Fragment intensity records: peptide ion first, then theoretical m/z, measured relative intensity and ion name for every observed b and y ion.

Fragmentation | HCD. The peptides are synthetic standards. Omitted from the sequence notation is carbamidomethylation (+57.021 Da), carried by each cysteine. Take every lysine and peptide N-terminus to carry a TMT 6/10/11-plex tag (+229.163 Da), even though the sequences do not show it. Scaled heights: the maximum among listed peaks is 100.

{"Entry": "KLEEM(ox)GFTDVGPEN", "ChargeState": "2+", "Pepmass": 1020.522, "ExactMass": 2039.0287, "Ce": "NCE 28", "productMz": [763.4023, 812.9365, 841.4472, 359.1561, 416.1776, 954.4949, 705.8888, 515.2460, 1624.8657, 1525.7972, 1309.7227, 655.3649, 829.5547, 1681.8871, 587.4281, 958.5974, 1410.7703, 630.2729, 700.5121, 889.9736, 1105.6328, 1162.6542], "rel": [100, 88, 37, 32, 32, 20, 10, 9, 9, 8, 7, 6, 6, 6, 5, 5, 5, 2, 2, 2, 2, 1], "ann": ["b9^2", "b10^2", "b11^2", "y3", "y4", "b13^2", "b8^2", "y5", "b10", "b9", "b7", "b7^2", "b3", "b11", "b1", "b4", "b8", "y6", "b2", "b12^2", "b5", "b6"]}

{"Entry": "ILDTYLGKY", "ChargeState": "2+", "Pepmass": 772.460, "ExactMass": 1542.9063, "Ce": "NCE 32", "productMz": [571.3653, 973.5556, 1201.6666, 343.2543, 596.3605, 681.9235, 1088.5825, 709.4446, 835.4763, 456.3383, 672.4130, 948.5604, 872.5079, 539.3391, 1005.5818], "rel": [100, 81, 60, 58, 51, 44, 37, 33, 33, 30, 28, 28, 26, 14, 12], "ann": ["b3", "y6", "y8", "b1", "y3", "b8^2", "y7", "y4", "b5", "b2", "b4", "b6", "y5", "y2", "b7"]}

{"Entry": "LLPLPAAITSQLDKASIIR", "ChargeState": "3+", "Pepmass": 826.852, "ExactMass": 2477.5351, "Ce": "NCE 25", "productMz": [458.8107, 1012.1093, 456.3383, 1068.6514, 343.2543, 907.0409, 1152.7190, 1562.9355], "rel": [100, 83, 50, 33, 17, 17, 17, 17], "ann": ["y6^2", "y17^2", "b2", "y18^2", "b1", "y15^2", "b18^2", "b13"]}